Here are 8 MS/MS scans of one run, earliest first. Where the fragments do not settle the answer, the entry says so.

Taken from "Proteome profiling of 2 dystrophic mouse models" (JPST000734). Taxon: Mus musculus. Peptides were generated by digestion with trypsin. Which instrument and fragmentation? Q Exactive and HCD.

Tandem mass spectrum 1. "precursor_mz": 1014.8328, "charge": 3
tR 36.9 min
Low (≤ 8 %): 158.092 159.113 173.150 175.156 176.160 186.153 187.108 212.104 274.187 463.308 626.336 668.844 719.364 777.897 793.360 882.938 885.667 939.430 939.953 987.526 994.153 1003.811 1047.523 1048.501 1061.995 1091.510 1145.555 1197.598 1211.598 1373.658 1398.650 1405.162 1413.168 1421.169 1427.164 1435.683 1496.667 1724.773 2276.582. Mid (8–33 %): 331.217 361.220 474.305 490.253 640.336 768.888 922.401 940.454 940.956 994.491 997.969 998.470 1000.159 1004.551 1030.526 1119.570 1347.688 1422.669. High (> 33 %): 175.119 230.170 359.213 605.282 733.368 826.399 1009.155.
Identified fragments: 175.119 (y1 +R), 274.187 (y2 +V), 361.220 (y3 +S), 474.305 (y4 +L), 359.213 (b1 +[+229.1629]-E), 490.253 (b2 +M), 605.282 (b3 +D), 793.360 (b5 +TS), 922.401 (b6 +E), 640.336 (b7^2 +K[+229.1629]), 668.844 (b8^2 +G), 733.368 (b9^2 +E), 768.888 (b10^2 +A), 826.399 (b11^2 +D), 882.938 (b12^2 +L), 940.454 (b13^2 +D), 997.969 (b14^2 +D), 1061.995 (b15^2 +Q), 158.092 (y1-NH3), 1030.526 (y9-NH3), 1145.555 (y10-NH3), 1373.658 (y12-NH3), 331.217 (a1), 159.113 (internal-SV-CO), 187.108 (internal-SV), 230.170 (whole tag), 940.956 (b13^2+i), 998.470 (b14^2+i)
Putative peptide: [+229.1629]-EMDTSEK[+229.1629]GEADLDDQSSN[+0.9840]RLSVR at M+1 (medium); else [+229.1629]-EMDTSEK[+229.1629]GEADLDDQ[+0.9840]SSNRLSVR at M+1 (very low)

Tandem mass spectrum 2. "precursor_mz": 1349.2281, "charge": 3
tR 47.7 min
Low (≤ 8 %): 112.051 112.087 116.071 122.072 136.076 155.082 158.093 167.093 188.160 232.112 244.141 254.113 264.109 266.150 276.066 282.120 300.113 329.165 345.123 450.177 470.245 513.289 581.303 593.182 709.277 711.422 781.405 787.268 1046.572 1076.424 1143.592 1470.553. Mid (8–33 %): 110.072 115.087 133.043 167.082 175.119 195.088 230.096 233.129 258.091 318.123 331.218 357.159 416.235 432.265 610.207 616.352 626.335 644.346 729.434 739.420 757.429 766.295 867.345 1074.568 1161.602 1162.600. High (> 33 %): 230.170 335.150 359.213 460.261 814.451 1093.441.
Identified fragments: 175.119 (y1 +R), 335.150 (y2 +C[+57.0215]), 450.177 (y3 +D), 610.207 (y4 +C[+57.0215]), 709.277 (y5 +V), 766.295 (y6 +G), 867.345 (y7 +T), 1093.441 (y9 +PE), 359.213 (b1 +[+229.1629]-E), 460.261 (b2 +T), 644.346 (b4 +PS), 757.429 (b5 +L), 814.451 (b6 +G), 1074.568 (b8 +PY), 1161.602 (b9 +S), 158.093 (y1-NH3), 318.123 (y2-NH3), 593.182 (y4-NH3), 1076.424 (y9-NH3), 626.335 (b4-H2O), 739.420 (b5-H2O), 1143.592 (b9-H2O), 331.218 (a1), 432.265 (a2), 616.352 (a4), 729.434 (a5), 1046.572 (a8), 155.082 (internal-GP), 167.093 (internal-GH-CO), 195.088 (internal-GH), 230.096 (internal-PC[+57.0215]-CO), 258.091 (internal-PC[+57.0215]), 264.109 (internal-GHS-H2O), 276.066 (internal-C[+57.0215]N[+0.9840]), 282.120 (internal-GHS), 345.123 (internal-SPC[+57.0215]), 357.159 (internal-PC[+57.0215]V), 470.245 (internal-PC[+57.0215]VL), 110.072 (imm. H), 112.087 (imm. R-NH3), 133.043 (imm. C(cam)), 136.076 (imm. Y), 230.170 (whole tag), 1162.600 (b9+i)
Putative peptide: [+229.1629]-ETPSLGPYSPC[+57.0215]VLC[+57.0215]TC[+57.0215]N[+0.9840]GHSETC[+57.0215]DPETGVC[+57.0215]DC[+57.0215]R (fairly high)
Order not fixed by the main ion series: P3-S4, P7-Y8, P10-D24, P25-E26

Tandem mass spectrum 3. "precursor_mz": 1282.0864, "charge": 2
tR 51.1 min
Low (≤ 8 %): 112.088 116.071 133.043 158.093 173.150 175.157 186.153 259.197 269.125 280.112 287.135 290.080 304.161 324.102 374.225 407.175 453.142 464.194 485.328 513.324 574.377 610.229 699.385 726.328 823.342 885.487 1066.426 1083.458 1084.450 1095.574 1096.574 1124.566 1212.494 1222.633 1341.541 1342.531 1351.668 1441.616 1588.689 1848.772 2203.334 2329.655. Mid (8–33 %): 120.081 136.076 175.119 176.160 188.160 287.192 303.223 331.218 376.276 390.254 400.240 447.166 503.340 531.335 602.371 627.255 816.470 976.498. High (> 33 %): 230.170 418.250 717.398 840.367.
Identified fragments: 175.119 (y1 +R), 304.161 (y2 +E), 464.194 (y3 +C[+57.0215]), 627.255 (y4 +Y), 726.328 (y5 +V), 840.367 (y6 +N), 1083.458 (y8 +QN[+0.9840]), 1212.494 (y9 +E), 1341.541 (y10 +E), 331.218 (b1 +[+229.1629]-T), 418.250 (b2 +S), 531.335 (b3 +L), 602.371 (b4 +A), 717.398 (b5 +D), 816.470 (b6 +V), 976.498 (b7 +C[+57.0215]), 1222.633 (b9 +FV), 1351.668 (b10 +E), 158.093 (y1-NH3), 287.135 (y2-NH3), 447.166 (y3-NH3), 610.229 (y4-NH3), 823.342 (y6-NH3), 1066.426 (y8-NH3), 400.240 (b2-H2O), 513.324 (b3-H2O), 699.385 (b5-H2O), 303.223 (a1), 390.254 (a2), 503.340 (a3), 574.377 (a4), 290.080 (internal-C[+57.0215]E), 324.102 (internal-YC[+57.0215]), 407.175 (internal-VC[+57.0215]F), 453.142 (internal-YC[+57.0215]E), 112.088 (imm. R-NH3), 120.081 (imm. F), 133.043 (imm. C(cam)), 136.076 (imm. Y), 230.170 (whole tag)
Putative peptide: [+229.1629]-TSLADVC[+57.0215]FVEEQN[+0.9840]NVYC[+57.0215]ER (high)
Order not fixed by the main ion series: F8-V9, Q12-N13

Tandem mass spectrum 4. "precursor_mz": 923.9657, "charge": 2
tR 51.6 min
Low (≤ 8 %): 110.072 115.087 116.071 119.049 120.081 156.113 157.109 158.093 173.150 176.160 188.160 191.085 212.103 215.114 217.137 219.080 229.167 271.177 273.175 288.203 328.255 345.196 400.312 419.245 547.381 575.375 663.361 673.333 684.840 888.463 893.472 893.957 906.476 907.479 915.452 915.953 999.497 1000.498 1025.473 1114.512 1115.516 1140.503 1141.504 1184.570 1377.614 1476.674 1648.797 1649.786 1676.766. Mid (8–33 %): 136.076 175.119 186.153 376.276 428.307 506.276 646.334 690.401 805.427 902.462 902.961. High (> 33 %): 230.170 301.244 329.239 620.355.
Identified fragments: 175.119 (y1 +R), 288.203 (y2 +L), 419.245 (y3 +M), 506.276 (y4 +S), 329.239 (b1 +[+229.1629]-V), 428.307 (b2 +V), 575.375 (b3 +F), 690.401 (b4 +D), 805.427 (b5 +D), 906.476 (b6 +T), 1184.570 (b8 +YD), 157.109 (y1-H2O), 158.093 (y1-NH3), 271.177 (y2-NH3), 888.463 (b6-H2O), 301.244 (a1), 400.312 (a2), 547.381 (a3), 191.085 (internal-SM-CO), 219.080 (internal-SM), 120.081 (imm. F), 136.076 (imm. Y), 230.170 (whole tag), 907.479 (b6+i)
Putative peptide: [+229.1629]-VVFDDTYDRSMLR at M+1 (fairly high)
Order not fixed by the main ion series: Y7-D8

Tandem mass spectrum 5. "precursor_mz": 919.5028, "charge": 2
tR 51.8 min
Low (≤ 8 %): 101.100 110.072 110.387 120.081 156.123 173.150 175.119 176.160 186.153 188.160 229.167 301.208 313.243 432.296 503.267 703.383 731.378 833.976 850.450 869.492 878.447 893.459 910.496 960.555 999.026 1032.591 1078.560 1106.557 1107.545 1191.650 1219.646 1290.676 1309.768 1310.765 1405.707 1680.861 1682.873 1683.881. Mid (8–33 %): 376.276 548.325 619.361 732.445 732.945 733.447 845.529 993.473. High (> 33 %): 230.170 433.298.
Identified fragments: 376.276 (y1 +K[+229.1629]), 433.298 (y2 +G), 548.325 (y3 +D), 619.361 (y4 +A), 732.445 (y5 +I), 845.529 (y6 +I), 960.555 (y7 +D), 301.208 (b1 +[+229.1629]-A), 503.267 (b3 +SD), 731.378 (b4 +K[+100.0160]), 878.447 (b5 +F), 993.473 (b6 +D), 1106.557 (b7 +I), 1219.646 (b8 +I), 1290.676 (b9 +A), 1405.707 (b10 +D), 703.383 (a4), 850.450 (a5), 1078.560 (a7), 1191.650 (a8), 910.496 (precursor-H2O^2), 120.081 (imm. F), 230.170 (whole tag)
Putative peptide: [+229.1629]-ASDK[+100.0160]FDIIADGK[+229.1629] (fairly high)
Order not fixed by the main ion series: S2-D3

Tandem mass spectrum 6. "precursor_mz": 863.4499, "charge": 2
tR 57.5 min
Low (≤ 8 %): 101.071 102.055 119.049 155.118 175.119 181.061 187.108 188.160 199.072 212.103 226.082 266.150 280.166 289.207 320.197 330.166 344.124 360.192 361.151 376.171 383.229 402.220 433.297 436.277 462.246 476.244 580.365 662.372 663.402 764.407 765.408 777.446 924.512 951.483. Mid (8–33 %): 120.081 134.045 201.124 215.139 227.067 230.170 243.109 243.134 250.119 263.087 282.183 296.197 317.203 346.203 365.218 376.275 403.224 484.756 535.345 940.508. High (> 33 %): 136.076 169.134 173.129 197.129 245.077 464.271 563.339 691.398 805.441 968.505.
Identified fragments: 134.045 (y1 +D), 263.087 (y2 +E), 376.171 (y3 +I), 317.203 (b1 +[+229.1629]-S), 464.271 (b2 +F), 563.339 (b3 +V), 691.398 (b4 +Q), 805.441 (b5 +N), 968.505 (b6 +Y), 245.077 (y2-H2O), 951.483 (b6-NH3), 289.207 (a1), 436.277 (a2), 535.345 (a3), 663.402 (a4), 777.446 (a5), 940.508 (a6), 169.134 (internal-PV-CO), 173.129 (internal-SI-CO), 187.108 (internal-VS), 197.129 (internal-PV), 201.124 (internal-SI), 215.139 (internal-IE-CO), 243.109 (internal-QN), 243.134 (internal-IE), 296.197 (internal-PVV), 330.166 (internal-SIE), 360.192 (internal-YPV), 383.229 (internal-PVVS), 101.071 (imm. Q), 102.055 (imm. E), 120.081 (imm. F), 136.076 (imm. Y), 230.170 (whole tag)
Putative peptide: [+229.1629]-SFVQNYPVVSIED (high)
Specificity: one end was not made by the enzyme
Order not fixed by the main ion series: P7-S10

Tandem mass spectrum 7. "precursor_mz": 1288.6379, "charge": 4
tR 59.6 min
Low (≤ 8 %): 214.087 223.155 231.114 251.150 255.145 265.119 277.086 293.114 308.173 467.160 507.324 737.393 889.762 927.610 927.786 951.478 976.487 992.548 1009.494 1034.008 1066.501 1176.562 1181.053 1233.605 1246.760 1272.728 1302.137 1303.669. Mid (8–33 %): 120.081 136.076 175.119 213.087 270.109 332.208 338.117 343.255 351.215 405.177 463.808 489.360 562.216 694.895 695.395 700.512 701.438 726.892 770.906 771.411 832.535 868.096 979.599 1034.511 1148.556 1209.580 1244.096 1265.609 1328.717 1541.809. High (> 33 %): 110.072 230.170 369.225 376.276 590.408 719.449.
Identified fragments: 376.276 (y1 +K[+229.1629]), 489.360 (y2 +L), 590.408 (y3 +T), 719.449 (y4 +E), 832.535 (y5 +L), 979.599 (y6 +F), 1328.717 (y9 +GYE), 770.906 (y11^2 +PD), 343.255 (b1 +[+229.1629]-L), 700.512 (b2 +K[+229.1629]), 463.808 (b4^2 +PE), 507.324 (b5^2 +S), 726.892 (b8^2 +M[+15.9949]YE), 701.438 (y4-H2O), 213.087 (internal-DP), 223.155 (internal-IH-CO), 251.150 (internal-IH), 265.119 (internal-YE-CO), 270.109 (internal-PDG), 293.114 (internal-YE), 308.173 (internal-GIH), 562.216 (internal-PDGYE), 110.072 (imm. H), 120.081 (imm. F), 136.076 (imm. Y), 230.170 (whole tag), 771.411 (y11^2+i)
Putative peptide: [+229.1629]-LK[+229.1629]PESM[+15.9949]YETW[+31.9898]EDDLDGIHIVAFAEEADPDGYEFLETLK[+229.1629] (very low)

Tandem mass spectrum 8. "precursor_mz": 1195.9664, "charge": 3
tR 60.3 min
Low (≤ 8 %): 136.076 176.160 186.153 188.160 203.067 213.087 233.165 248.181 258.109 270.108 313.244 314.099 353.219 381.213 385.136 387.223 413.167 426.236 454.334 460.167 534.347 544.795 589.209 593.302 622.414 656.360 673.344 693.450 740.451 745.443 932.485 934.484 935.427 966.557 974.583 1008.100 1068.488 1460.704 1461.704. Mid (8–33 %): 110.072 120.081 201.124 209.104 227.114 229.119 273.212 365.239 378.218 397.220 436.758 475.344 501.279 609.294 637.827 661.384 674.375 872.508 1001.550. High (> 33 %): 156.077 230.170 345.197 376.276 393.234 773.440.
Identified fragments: 156.077 (y1 +H), 227.114 (y2 +A), 397.220 (y4 +GI), 609.294 (y6 +PD), 966.557 (y7 +K[+229.1629]), 393.234 (b1 +[+229.1629]-Y), 674.375 (b4 +PPS), 773.440 (b5 +V), 872.508 (b6 +V), 1001.550 (b7 +E), 1460.704 (b12), 209.104 (y2-H2O), 656.360 (b4-H2O), 365.239 (a1), 745.443 (a5), 258.109 (internal-DAA), 270.108 (internal-PDG), 381.213 (internal-PPSV), 110.072 (imm. H), 120.081 (imm. F), 136.076 (imm. Y), 230.170 (whole tag), 1461.704 (b12+i)
Putative peptide: [+229.1629]-YPPSVVESDAADIVFLIDSSDAVK[+229.1629]PDGIAH (fairly high)
Specificity: one end was not made by the enzyme
Order not fixed by the main ion series: P2-S4, S8-D12, I13-V23, P25-D26, G27-I28